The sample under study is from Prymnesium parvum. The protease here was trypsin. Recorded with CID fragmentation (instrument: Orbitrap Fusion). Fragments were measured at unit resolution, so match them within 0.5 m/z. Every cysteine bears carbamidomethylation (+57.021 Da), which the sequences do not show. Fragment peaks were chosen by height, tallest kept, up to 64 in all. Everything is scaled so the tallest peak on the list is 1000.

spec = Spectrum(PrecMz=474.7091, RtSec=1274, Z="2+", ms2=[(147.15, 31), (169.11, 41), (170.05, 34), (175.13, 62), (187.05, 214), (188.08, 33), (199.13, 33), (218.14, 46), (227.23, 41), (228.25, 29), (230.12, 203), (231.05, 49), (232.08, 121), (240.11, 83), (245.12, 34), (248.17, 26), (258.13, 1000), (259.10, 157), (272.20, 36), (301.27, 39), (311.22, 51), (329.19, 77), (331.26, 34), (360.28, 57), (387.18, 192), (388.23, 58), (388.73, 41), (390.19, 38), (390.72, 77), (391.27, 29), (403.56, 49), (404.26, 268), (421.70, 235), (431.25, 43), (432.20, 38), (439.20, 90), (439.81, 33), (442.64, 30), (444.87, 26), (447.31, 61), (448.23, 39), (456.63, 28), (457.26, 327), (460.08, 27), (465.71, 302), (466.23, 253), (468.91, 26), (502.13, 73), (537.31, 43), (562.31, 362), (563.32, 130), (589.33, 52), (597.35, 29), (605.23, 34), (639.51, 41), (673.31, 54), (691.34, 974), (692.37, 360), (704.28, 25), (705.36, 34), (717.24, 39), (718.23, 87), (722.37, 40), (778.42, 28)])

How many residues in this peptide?
It contains 8 residues.

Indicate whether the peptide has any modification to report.
No, none.

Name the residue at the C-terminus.
R, arginine.

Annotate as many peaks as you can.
{"y1": 175.13, "a2": 230.12, "y2": 232.08, "b2-H2O": 240.11, "b2": 258.13, "y3": 360.28, "b3": 387.18, "b3 13C": 388.23, "y7^2": 439.20, "y4": 447.31, "prec-H2O^2": 465.71, "b4": 502.13, "y5": 562.31, "y5 13C": 563.32, "b5": 589.33, "y6-H2O": 673.31, "y6": 691.34, "y6 13C": 692.37, "b6": 717.24}

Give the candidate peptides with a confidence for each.
AWEDSQGR (prob. 99%)

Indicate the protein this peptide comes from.
ferroxidase (AB1Y20_013345, A0AB34INZ2), residues 166 to 173.

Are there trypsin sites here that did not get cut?
Missed cleavages: none.

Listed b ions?
b2, b3, b4, b5 and b6.

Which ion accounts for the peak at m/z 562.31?
The signal at m/z 562.31 corresponds to y5, namely the last 5 residues (DSQGR), charge 1+.